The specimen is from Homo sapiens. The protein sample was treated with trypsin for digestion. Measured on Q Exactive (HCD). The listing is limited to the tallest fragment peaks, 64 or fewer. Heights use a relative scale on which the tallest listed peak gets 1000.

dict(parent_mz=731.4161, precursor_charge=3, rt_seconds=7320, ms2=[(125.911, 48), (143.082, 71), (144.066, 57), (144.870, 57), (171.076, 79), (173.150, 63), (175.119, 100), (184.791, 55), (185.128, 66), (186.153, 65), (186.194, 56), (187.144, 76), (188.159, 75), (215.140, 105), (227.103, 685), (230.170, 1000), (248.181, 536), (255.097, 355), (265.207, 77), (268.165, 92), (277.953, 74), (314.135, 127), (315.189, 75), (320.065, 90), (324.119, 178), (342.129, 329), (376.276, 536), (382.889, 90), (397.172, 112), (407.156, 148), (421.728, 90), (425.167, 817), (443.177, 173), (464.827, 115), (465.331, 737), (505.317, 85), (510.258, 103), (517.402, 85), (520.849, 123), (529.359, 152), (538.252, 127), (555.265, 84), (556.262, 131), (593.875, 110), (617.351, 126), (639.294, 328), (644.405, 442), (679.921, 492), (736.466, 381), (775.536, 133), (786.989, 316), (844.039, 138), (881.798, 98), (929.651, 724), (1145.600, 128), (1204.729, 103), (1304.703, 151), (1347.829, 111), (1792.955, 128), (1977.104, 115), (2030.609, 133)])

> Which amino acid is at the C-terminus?
Lysine, K.

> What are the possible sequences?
{"(ac)-M(ox)ESTLTLATEQPVK(tmt)K(tmt)": "99%"}

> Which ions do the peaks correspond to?
cleaved tag	230.17
b_2-CH4SO	255.10
b_3-CH4SO	342.13
y_1	376.28
b_4-CH4SO	443.18
y_4^2	465.33
y_5-NH3^2	520.85
y_5^2	529.36
b_5-CH4SO	556.26
y_6^2	593.88
y_7^2	644.41
y_8^2	679.92
y_9^2	736.47
y_10^2	786.99
y_4	929.65

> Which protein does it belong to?
Ectonucleotide pyrophosphatase/phosphodiesterase family member 3 (ENPP3, O14638), residues 1 to 15.

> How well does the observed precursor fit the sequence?
Calculated m/z 731.4131 implies an error of +4.1 ppm.